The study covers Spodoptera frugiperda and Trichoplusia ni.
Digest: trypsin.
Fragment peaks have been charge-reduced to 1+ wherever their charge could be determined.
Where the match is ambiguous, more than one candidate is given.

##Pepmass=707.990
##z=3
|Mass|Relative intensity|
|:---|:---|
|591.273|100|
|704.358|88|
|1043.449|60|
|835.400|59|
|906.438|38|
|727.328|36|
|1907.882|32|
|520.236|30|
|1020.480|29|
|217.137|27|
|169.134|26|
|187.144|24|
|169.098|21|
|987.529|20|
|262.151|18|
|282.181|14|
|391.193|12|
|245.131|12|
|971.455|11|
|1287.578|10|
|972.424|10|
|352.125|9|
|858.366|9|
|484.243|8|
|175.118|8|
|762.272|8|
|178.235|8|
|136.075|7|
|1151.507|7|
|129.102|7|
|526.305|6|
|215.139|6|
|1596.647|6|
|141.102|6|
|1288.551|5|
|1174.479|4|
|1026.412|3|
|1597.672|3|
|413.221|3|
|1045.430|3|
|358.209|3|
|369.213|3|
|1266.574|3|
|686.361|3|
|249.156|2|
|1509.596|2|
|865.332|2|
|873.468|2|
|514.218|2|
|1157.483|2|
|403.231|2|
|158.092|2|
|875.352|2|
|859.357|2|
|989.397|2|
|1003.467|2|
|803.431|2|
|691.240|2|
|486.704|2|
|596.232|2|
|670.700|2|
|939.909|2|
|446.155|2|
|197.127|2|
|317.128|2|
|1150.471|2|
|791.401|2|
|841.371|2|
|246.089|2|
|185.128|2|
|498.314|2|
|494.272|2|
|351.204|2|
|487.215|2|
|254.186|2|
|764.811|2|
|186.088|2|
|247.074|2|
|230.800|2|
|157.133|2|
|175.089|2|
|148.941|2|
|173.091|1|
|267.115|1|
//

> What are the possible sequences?
LMPAISDQDMNAMLAEESR
Certainty: 99%
Other possibilities: none in contention

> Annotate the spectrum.
141.10 PA-CO internal
157.13 AI-CO internal
158.09 y1-NH3
169.10 PA internal
175.12 y1
185.13 AI internal
186.09 NA internal
217.14 a2
245.13 b2
246.09 MN internal
247.07 DM internal
262.15 y2
282.18 PAI internal
317.13 MNA internal
369.21 PAIS internal
391.19 y3
413.22 b4
446.16 SDQD internal
484.24 PAISD internal
498.31 a5
520.24 y4
526.31 b5
591.27 y5
704.36 y6
835.40 y7
906.44 y8
971.46 b9
1003.47 y9-NH3
1020.48 y9
1151.51 y10
1287.58 b12
1596.65 y14

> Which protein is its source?
SFRICE_024302 (SFRICE_024302, A0A2H1WP45, Spodoptera frugiperda), residues 1892 to 1910; it is shared, with other genes numbering 2.

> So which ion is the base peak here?
The ion y5 gives the peak at m/z 591.273; it corresponds to the last 5 residues (AEESR), charge 1+.

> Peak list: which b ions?
b2, b4, b5, b9 and b12.

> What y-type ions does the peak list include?
y1, y2, y3, y4, y5, y6, y7, y8, y9, y10 and y14.